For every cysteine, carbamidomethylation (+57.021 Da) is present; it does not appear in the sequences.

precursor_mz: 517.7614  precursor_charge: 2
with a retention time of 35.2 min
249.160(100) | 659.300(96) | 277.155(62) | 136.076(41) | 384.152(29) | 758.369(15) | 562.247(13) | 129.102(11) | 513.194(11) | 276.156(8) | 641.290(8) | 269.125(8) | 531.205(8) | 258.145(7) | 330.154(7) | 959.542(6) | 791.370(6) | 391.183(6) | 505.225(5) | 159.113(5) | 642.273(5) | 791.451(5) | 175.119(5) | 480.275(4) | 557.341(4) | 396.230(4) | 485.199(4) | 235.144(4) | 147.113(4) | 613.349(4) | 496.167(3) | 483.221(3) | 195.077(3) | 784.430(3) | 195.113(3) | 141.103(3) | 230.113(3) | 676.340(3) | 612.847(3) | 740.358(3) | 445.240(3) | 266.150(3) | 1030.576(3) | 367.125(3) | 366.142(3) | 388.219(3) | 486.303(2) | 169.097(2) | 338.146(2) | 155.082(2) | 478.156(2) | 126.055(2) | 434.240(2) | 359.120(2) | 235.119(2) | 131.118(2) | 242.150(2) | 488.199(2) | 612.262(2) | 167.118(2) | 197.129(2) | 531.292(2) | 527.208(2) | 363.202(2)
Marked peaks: y1-H2O 129.102, imm. Y 136.076, y1 147.113, int(PG) 155.082, int(VP) 197.129, a2 249.160, y2-H2O 258.145, int(PGN) 269.125, y2 276.156, b2 277.155, y6^2 330.154, int(NDE) 359.120, int(PGND) 384.152, y3 391.183, y4-NH3 488.199, y4 505.225, int(PGNDE) 513.194, y5 562.247, y6-H2O 641.290, y6-NH3 642.273, y6 659.300, y7-H2O 740.358, y7 758.369
Best match: LYVPGNDEK
Est. probability: 0.99
PTMs: none
Chemical formula: C46H71N11O16
Cleavages seen: 7 of 8
From protein: Citramalyl-CoA lyase, mitochondrial (CLYBL, Q8N0X4)
Location: 49-57
Species: Homo sapiens
Order taken from the database: L1-Y2

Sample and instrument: Species sampled: Homo sapiens. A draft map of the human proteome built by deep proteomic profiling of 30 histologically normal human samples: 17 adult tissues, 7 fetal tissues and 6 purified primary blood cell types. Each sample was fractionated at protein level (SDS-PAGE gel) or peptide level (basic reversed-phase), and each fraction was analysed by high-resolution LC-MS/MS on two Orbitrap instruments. Sample details: clinical group: histologically normal; time: fetal; material: liver; extract: basic reversed-phase peptide fractionation; method: basic reversed-phase fractionation, LTQ Orbitrap Elite; fraction: 18. The method of fragmentation was HCD.